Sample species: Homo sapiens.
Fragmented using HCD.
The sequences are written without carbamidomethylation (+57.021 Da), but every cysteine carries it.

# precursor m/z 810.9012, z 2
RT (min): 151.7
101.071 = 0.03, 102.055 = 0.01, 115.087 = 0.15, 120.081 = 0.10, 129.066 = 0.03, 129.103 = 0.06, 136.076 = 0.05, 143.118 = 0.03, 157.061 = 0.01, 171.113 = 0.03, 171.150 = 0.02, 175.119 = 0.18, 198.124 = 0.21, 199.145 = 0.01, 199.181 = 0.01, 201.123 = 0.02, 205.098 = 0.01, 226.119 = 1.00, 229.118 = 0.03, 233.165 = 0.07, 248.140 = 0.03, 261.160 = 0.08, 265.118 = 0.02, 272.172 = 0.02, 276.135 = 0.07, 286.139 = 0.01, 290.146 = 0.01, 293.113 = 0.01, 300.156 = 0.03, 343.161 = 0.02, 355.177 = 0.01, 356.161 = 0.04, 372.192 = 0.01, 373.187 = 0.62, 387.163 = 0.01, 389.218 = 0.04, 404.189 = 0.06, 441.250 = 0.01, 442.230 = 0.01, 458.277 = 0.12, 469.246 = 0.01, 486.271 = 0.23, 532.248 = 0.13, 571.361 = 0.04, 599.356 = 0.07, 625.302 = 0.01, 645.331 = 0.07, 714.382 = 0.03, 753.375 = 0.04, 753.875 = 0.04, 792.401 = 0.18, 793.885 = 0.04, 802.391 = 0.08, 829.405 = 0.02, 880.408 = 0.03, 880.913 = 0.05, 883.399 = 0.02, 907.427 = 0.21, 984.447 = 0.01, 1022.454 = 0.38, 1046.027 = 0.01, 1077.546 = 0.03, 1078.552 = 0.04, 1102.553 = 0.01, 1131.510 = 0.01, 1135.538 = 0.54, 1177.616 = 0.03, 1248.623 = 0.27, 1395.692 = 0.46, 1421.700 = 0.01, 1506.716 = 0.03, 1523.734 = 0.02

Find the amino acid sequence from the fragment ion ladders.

The precursor m/z of 810.9012 at charge 2+ translates to a neutral mass of 1619.788 Da.

y ladder (C-terminus first), start = water + proton (19.018):
y1 175.119: +156.101 = R
y2 290.146: +115.027 = D
y3 404.189: +114.043 = N
y4 532.248: +128.059 = Q
y5 645.331: +113.083 = L/I
y6 792.401: +147.070 = F
y7 907.427: +115.026 = D
y8 1022.454: +115.027 = D
y9 1135.538: +113.084 = L/I
y10 1248.623: +113.085 = L/I
y11 1395.692: +147.069 = F
Final y -> MH+: 225.10 = a gap (could be P + Q, in either order)

b series read N-terminus first; origin at a proton (1.007):
b2 226.119: +225.112 = a gap (could be P + Q, in either order)
b3 373.187: +147.068 = F
b4 486.271: +113.084 = L/I
b5 599.356: +113.085 = L/I
b6 714.382: +115.026 = D
b7 829.405: +115.023 = D

The steps fix {225.112}FLLDDFLQNDR, where a mass stands for residues that they leave open. L is written for L/I.

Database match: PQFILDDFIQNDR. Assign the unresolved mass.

225.112: PQ, 225.111 by calculation
Calculated mass 1619.794 Da; observed 1619.788 Da.

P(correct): 0.99
Ion assignments: 175.119 (y1) | 290.146 (y2) | 404.189 (y3) | 532.248 (y4) | 645.331 (y5) | 792.401 (y6) | 907.427 (y7) | 1022.454 (y8) | 1135.538 (y9) | 1248.623 (y10) | 1395.692 (y11) | 226.119 (b2) | 373.187 (b3) | 486.271 (b4) | 599.356 (b5) | 714.382 (b6) | 829.405 (b7) | 387.163 (y3-NH3) | 1506.716 (y12-NH3) | 753.375 (y12-H2O++) | 355.177 (b3-H2O) | 356.161 (b3-NH3) | 469.246 (b4-NH3) | 198.124 (a2) | 458.277 (a4) | 571.361 (a5) | 802.391 (p-NH3++) | 201.123 (LD-CO internal) | 229.118 (LD internal) | 233.165 (FI-CO internal) | 248.140 (QF-CO internal) | 261.160 (FI internal) | 276.135 (QF internal) | 389.218 (QFI internal) | 101.071 (Q immonium) | 120.081 (F immonium) | 753.875 (y12-H2O++ M+1)